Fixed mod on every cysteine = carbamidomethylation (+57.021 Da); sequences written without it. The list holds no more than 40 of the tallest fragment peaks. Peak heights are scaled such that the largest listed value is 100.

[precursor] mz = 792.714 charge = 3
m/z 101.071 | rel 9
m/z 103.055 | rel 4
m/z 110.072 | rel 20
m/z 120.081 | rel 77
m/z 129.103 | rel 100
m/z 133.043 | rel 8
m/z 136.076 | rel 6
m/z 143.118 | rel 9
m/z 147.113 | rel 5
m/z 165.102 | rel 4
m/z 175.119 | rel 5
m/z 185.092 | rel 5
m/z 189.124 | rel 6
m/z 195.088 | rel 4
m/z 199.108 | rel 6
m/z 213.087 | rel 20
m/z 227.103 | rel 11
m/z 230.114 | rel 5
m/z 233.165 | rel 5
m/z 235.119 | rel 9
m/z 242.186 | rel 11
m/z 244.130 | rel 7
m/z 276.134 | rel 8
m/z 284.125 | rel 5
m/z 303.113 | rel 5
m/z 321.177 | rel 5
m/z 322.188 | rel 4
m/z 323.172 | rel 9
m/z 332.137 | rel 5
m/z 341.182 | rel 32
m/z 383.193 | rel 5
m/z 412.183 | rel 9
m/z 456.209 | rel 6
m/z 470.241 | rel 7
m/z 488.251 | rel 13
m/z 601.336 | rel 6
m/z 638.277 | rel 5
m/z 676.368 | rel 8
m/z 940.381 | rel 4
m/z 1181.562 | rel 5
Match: LKPEPDAQCAAFQEDPDKFLG (60%)
Precursor neutral mass: 2375.120 Da
Peaks accounted for: [(120.081, "imm(F)"), (341.182, "PDK internal"), (488.251, "PDKF internal"), (242.186, "b2"), (101.071, "imm(Q)"), (412.183, "PDAQ internal"), (133.043, "imm(C(cam))"), (676.368, "y6"), (456.209, "DPDK internal"), (601.336, "PDKFL internal"), (189.124, "y2"), (1181.562, "b11"), (638.277, "PEPDAQ internal"), (284.125, "PDA internal"), (303.113, "CAA internal")]

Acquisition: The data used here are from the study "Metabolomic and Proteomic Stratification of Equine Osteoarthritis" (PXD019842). The sample originates from Equus caballus. Experimental condition: material: synovial fluid; extract: native (no depletion). The sample was digested using trypsin. Acquisition instrument: Q Exactive.